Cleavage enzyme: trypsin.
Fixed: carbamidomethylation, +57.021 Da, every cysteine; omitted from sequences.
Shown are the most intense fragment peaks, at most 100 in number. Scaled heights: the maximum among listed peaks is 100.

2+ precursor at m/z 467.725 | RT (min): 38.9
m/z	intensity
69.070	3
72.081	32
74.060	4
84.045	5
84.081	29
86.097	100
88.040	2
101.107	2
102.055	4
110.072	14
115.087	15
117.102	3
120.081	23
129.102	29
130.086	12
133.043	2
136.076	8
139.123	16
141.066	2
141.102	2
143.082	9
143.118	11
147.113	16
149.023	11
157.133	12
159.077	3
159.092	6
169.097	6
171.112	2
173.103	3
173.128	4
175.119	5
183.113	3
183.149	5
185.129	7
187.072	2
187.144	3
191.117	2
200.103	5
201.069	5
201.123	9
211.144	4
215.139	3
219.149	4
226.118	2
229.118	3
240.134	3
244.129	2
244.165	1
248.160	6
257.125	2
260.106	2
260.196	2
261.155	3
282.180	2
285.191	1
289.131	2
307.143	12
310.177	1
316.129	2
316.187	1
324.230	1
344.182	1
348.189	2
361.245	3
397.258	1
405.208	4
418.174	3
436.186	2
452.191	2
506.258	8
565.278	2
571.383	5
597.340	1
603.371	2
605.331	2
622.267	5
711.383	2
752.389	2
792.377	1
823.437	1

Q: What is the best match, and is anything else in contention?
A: AAGIWECK (99%)

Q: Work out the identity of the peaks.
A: 86.10 [immonium L/I], 84.08 [immonium K-17], 129.10 [y1-18], 147.11 [y1], 115.09 [a2], 307.14 [y2], 130.09 [y1-17], 143.08 [b2], 159.09 [immonium W], 84.05 [immonium E-18], 622.27 [y4], 200.10 [b3], 102.06 [immonium E], 418.17 [y3-18], 133.04 [immonium C(cam)], 436.19 [y3], 101.11 [immonium K], 289.13 [y2-18], 792.38 [y6]

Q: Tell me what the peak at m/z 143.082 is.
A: The annotation at m/z 143.082 is b2, which stands for the first 2 residues (AA), charge 1+.